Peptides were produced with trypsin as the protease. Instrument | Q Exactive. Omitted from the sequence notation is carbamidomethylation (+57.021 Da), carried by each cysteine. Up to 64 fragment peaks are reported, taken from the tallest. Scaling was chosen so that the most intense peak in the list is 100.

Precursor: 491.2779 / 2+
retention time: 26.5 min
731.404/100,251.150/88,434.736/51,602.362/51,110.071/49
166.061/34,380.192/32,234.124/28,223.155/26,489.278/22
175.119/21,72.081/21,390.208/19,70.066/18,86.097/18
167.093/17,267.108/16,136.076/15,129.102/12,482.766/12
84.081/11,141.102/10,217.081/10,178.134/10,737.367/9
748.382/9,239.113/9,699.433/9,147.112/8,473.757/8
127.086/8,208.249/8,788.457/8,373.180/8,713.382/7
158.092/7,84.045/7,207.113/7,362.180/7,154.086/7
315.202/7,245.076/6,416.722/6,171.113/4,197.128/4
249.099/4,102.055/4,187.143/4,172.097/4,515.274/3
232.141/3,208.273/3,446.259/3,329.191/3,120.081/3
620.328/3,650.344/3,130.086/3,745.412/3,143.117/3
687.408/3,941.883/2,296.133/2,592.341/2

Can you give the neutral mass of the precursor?
The neutral mass is 980.541 Da, from (m/z − 1.00728) × 2.

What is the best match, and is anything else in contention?
1. LHELVASGR	0.99

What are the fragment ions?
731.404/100 [y7],251.150/88 [b2],434.736/51 [y8++],602.362/51 [y6],110.071/49 [Imm-H]
166.061/34 [none],380.192/32 [b3],234.124/28 [none],223.155/26 [a2],489.278/22 [y5]
175.119/21 [y1],72.081/21 [Imm-V],390.208/19 [y4],70.066/18 [none],86.097/18 [Imm-L/I]
167.093/17 [none],267.108/16 [int(HE)],136.076/15 [none],129.102/12 [none],482.766/12 [prec-NH3++]
84.081/11 [none],141.102/10 [none],217.081/10 [none],178.134/10 [none],737.367/9 [none]
748.382/9 [none],239.113/9 [int(HE-CO)],699.433/9 [none],147.112/8 [none],473.757/8 [none]
127.086/8 [none],208.249/8 [none],788.457/8 [none],373.180/8 [y4-NH3],713.382/7 [none]
158.092/7 [y1-NH3],84.045/7 [Imm-E-H2O],207.113/7 [none],362.180/7 [b3-H2O],154.086/7 [none]
315.202/7 [none],245.076/6 [none],416.722/6 [none],171.113/4 [int(VA)],197.128/4 [none]
249.099/4 [int(HE-H2O)],102.055/4 [Imm-E],187.143/4 [none],172.097/4 [none],515.274/3 [none]
232.141/3 [y2],208.273/3 [none],446.259/3 [none],329.191/3 [none],120.081/3 [none]
620.328/3 [none],650.344/3 [none],130.086/3 [none],745.412/3 [none],143.117/3 [int(VA-CO)]
687.408/3 [none],941.883/2 [none],296.133/2 [none],592.341/2 [b5]

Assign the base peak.
It is y7 at m/z 731.404: the last 7 residues (ELVASGR), charge 1+.

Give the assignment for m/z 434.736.
m/z: 434.736 | Ion: y8++ | Description: the last 8 residues (HELVASGR), charge 2+